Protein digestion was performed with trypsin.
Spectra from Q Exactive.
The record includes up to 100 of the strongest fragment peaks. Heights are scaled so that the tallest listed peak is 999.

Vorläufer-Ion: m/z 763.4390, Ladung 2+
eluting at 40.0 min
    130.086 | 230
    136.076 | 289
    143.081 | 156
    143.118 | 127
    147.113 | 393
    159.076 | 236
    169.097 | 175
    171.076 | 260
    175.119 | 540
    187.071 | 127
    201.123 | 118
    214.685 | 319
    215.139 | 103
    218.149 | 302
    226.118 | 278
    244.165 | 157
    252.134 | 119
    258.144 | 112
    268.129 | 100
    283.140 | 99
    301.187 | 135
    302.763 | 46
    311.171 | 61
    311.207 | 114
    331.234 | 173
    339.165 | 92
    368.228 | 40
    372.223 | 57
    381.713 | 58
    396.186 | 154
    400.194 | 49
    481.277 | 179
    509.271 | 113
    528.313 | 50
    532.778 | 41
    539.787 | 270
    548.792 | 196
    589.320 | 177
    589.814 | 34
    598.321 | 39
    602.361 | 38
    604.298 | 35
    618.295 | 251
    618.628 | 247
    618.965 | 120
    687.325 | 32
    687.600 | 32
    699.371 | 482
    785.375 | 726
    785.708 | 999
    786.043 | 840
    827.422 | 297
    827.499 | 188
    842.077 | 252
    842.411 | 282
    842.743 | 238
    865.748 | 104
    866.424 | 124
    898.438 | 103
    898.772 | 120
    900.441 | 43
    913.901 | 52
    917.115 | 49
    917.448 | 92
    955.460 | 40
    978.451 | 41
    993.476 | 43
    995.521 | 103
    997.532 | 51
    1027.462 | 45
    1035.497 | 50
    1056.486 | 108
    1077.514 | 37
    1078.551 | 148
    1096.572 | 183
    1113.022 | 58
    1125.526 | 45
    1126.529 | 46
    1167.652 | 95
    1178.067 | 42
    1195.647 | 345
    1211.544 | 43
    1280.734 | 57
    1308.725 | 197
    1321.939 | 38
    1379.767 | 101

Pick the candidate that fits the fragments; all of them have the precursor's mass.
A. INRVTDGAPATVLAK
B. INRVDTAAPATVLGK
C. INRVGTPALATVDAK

A fits best. Series b and y, matched ions: 13 for A, 5 for B and 4 for C.

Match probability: 0.99
What each peak is:
| m/z | ion |
|---|---|
| 130.09 | y(1)-NH3 |
| 147.11 | y(1) |
| 201.12 | y(2)-NH3 |
| 218.15 | y(2) |
| 226.12 | internal GAP |
| 331.23 | y(3) |
| 539.79 | b(11)-H2O(2+) |
| 548.79 | b(11)(2+) |
| 589.32 | b(12)-H2O(2+) |
| 589.81 | b(12)-NH3(2+) |
| 598.32 | b(12)(2+) |
| 699.37 | b(6) |
| 827.42 | b(8) |
| 827.50 | y(9) |
| 995.52 | b(10) |
| 1078.55 | b(11)-H2O |
| 1096.57 | b(11) |
| 1167.65 | a(12) |
| 1195.65 | b(12) |
| 1280.73 | y(13)-H2O |
| 1308.73 | b(13) |
| 1379.77 | b(14) |